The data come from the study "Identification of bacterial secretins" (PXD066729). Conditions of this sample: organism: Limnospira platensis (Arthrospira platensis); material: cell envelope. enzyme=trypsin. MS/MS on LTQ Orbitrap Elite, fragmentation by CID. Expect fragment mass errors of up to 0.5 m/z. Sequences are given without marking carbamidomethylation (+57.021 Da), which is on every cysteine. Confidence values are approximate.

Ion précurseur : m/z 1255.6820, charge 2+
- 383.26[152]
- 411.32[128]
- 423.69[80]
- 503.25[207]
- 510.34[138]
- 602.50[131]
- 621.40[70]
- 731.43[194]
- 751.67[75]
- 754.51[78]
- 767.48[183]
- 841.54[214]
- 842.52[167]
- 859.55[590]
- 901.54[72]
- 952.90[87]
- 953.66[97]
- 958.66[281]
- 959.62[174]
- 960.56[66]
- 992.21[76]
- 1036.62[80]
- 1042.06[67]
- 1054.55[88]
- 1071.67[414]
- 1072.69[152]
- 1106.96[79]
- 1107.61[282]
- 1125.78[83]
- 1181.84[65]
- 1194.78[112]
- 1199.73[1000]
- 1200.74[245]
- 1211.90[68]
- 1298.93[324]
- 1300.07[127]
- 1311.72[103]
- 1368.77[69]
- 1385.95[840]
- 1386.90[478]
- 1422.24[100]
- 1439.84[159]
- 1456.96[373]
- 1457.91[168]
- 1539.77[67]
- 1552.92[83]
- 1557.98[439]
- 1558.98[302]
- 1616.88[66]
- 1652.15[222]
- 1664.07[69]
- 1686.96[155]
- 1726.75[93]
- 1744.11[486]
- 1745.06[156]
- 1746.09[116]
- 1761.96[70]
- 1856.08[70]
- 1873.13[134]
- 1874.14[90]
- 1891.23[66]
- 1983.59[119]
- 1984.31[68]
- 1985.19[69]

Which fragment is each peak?
a4 (383.26); b4 (411.32); y4 (503.25); b5 (510.34); y5 (602.50); b6-NH3 (621.40); y6 (731.43); b7 (767.48); y7-H2O (841.54); y7 (859.55); b9 (953.66); y8 (958.66); y8 13C (959.62); y18-H2O(2+) (992.21); b10-H2O (1036.62); b10 (1054.55); y9 (1071.67); y9 13C (1072.69); b11-H2O (1107.61); b11 (1125.78); y10-H2O (1181.84); b12-H2O (1194.78); y10 (1199.73); y10 13C (1200.74); y11 (1298.93); y11 13C (1300.07); b13 (1311.72); y12-NH3 (1368.77); y12 (1385.95); y12 13C (1386.90); b14 (1439.84); y13 (1456.96); y13 13C (1457.91); b15 (1552.92); y14 (1557.98); y14 13C (1558.98); y15 (1686.96); y16 (1744.11); y16 13C (1745.06); b17-H2O (1761.96); y17-NH3 (1856.08); y17 (1873.13); y17 13C (1874.14); b18-H2O (1891.23)

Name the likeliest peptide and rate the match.
PTLVVQEGETASVQLVQEVLQSR (0.99)

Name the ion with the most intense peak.
m/z 1199.73 is y10: the last 10 residues (QLVQEVLQSR), charge 1+.

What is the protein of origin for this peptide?
Bifunctional pilus assembly protein PilQ/type II secretion pathway protein D (pilQ, A0A5M3T0T7, Limnospira platensis), residues 604 to 626.